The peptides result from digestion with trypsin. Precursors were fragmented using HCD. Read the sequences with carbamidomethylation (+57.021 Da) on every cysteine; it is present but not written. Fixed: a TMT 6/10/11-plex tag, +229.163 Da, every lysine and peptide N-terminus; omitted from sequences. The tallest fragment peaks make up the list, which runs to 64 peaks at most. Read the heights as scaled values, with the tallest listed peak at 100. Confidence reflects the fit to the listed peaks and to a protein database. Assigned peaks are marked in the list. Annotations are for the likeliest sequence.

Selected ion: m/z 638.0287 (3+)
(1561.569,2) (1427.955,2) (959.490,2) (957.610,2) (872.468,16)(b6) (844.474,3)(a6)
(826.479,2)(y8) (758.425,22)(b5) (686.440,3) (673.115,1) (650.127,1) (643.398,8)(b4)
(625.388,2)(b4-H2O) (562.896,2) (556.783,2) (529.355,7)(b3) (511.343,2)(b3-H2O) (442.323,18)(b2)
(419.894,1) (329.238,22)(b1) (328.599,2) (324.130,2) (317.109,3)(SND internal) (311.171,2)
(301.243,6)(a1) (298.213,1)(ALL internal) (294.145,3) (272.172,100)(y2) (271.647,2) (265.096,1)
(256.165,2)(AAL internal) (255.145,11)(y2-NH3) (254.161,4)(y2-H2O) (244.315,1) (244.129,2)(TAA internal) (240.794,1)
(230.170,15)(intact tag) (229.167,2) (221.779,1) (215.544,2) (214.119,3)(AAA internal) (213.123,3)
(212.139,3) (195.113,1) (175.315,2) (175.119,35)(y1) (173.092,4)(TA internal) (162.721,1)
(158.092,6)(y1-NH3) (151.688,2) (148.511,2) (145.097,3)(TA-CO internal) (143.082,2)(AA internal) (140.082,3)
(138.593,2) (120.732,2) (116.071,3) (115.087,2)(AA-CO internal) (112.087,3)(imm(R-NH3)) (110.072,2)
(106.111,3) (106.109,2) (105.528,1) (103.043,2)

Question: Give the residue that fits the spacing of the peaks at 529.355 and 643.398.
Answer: Between the peaks lies a gap of 114.043, matching asparagine (N), for which the residue mass is 114.043.

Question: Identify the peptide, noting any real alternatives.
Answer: VISNDNLTAAALLDPR (confidence 0.99)

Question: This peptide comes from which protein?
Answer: DREF transcription factor (Dref, O96083), residues 527 to 542.